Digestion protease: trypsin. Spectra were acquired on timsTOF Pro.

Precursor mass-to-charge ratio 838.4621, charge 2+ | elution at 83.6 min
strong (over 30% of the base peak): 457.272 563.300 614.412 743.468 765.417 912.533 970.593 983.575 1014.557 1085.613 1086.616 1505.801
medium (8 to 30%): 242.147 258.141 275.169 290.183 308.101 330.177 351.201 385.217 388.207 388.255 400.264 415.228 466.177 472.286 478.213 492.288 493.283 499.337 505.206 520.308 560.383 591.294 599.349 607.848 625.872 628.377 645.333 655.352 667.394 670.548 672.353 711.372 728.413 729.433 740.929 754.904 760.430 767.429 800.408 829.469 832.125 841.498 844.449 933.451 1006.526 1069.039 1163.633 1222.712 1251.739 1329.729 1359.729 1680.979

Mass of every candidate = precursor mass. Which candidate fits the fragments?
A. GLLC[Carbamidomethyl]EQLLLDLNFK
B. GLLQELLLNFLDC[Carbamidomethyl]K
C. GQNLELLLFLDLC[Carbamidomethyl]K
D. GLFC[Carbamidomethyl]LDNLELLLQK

D fits best.

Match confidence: 0.99
Annotation: 563.300 -> a5, 1505.801 -> y12, 743.468 -> y6, 1085.613 -> y9, 614.412 -> y5, 970.593 -> y8, 388.255 -> y3, 258.141 -> y2-17, 591.294 -> b5, 275.169 -> y2, 290.183 -> a3, 478.213 -> b4, 829.469 -> parent-18^2, 933.451 -> b8
Looks chimeric with: RLDFPVLAAPAVTFGDITEVPKR (3+, m/z 838.13): 385.217 -> b3, 400.264 -> y3, 499.337 -> y4, 628.377 -> y5, 912.533 -> b8, 1014.557 -> y9